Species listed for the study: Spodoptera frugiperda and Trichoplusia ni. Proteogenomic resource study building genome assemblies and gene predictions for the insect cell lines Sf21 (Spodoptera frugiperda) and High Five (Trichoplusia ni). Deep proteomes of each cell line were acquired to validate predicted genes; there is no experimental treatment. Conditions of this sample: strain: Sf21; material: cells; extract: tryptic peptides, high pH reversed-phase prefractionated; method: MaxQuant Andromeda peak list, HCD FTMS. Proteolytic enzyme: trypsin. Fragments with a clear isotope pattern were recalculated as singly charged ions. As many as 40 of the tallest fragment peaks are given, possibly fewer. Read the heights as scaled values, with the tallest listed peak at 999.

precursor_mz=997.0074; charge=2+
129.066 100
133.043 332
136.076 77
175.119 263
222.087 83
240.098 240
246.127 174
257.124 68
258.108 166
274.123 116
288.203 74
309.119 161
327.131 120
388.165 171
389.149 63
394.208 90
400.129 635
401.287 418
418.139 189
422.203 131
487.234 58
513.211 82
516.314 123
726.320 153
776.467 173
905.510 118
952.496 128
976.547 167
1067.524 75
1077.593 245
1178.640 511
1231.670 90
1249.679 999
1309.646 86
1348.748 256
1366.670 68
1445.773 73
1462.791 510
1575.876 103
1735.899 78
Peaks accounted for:
y11 1249.68
b3-H2O 400.13
y10 1178.64
y13 1462.79
y3 401.29
immonium C(cam) 133.04
y1 175.12
y12 1348.75
y9 1077.59
b2-H2O 240.10
b3 418.14
int. C[Carbamidomethyl]I-CO 246.13
y6 776.47
int. C[Carbamidomethyl]IN 388.17
y8 976.55
b2 258.11
b6-H2O 726.32
y4 516.31
y7 905.51
int. C[Carbamidomethyl]I 274.12
y14 1575.88
y11-H2O 1231.67
b4-H2O 513.21
y15 1735.90
y2 288.20
y13-NH3 1445.77
int. C[Carbamidomethyl]INV 487.23
Leading candidate: EQC[Carbamidomethyl]INVATTAEFIDLLR
Estimated probability: 99%
Modifications: carbamidomethylation on C3
Formula: C86H141N23O29S
Calculated mass: 1991.9986 Da
Precursor error: +0.8 ppm
Bonds covered: 14 of 16
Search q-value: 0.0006
Order not shown by the fragments: E1-Q2, F12-I13